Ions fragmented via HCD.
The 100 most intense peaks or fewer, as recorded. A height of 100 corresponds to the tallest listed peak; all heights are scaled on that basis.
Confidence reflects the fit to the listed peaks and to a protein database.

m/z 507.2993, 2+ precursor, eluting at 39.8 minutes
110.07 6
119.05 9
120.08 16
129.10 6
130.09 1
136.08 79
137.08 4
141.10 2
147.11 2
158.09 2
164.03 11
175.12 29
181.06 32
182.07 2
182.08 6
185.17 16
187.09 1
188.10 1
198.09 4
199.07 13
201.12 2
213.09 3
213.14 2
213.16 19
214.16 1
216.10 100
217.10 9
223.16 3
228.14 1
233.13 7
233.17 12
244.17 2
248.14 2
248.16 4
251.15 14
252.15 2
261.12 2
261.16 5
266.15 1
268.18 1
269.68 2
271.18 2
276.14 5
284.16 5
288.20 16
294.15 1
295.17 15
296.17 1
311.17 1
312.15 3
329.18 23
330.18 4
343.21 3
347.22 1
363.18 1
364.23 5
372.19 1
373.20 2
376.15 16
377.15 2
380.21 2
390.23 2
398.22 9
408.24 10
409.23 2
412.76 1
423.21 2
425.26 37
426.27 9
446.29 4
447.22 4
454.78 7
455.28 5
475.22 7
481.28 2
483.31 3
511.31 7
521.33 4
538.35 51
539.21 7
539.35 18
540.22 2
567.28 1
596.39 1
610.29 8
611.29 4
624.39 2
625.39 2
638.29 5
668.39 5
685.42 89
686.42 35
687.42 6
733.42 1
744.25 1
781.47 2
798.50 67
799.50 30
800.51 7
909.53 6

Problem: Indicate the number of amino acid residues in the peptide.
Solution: Its length is 8 residues.

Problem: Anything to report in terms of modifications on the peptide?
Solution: No reportable modification.

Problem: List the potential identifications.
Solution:
1) SQLFLHLR - firm

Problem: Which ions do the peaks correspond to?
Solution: [(175.12, "y1 +R"), (288.20, "y2 +L"), (425.26, "y3 +H"), (538.35, "y4 +L"), (269.68, "y4++"), (685.42, "y5 +F"), (343.21, "y5++"), (798.50, "y6 +L"), (216.10, "b2 +SQ"), (329.18, "b3 +L"), (158.09, "y1-NH3"), (271.18, "y2-NH3"), (408.24, "y3-NH3"), (521.33, "y4-NH3"), (668.39, "y5-NH3"), (781.47, "y6-NH3"), (909.53, "y7-NH3"), (198.09, "b2-H2O"), (199.07, "b2-NH3"), (311.17, "b3-H2O"), (312.15, "b3-NH3"), (188.10, "a2"), (223.16, "int. LH-CO"), (233.17, "int. LF-CO"), (251.15, "int. LH"), (261.16, "int. LF"), (364.23, "int. LHL"), (398.22, "int. FLH"), (511.31, "int. LFLH"), (110.07, "H immonium"), (120.08, "F immonium"), (217.10, "b2 iso1"), (252.15, "int. LH iso1"), (330.18, "b3 iso1"), (426.27, "y3 iso1"), (539.35, "y4 iso1"), (686.42, "y5 iso1"), (687.42, "y5 iso2"), (799.50, "y6 iso1"), (800.51, "y6 iso2")]

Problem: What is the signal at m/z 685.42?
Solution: mz=685.42; ion=y5; description=the last 5 residues (FLHLR), charge 1+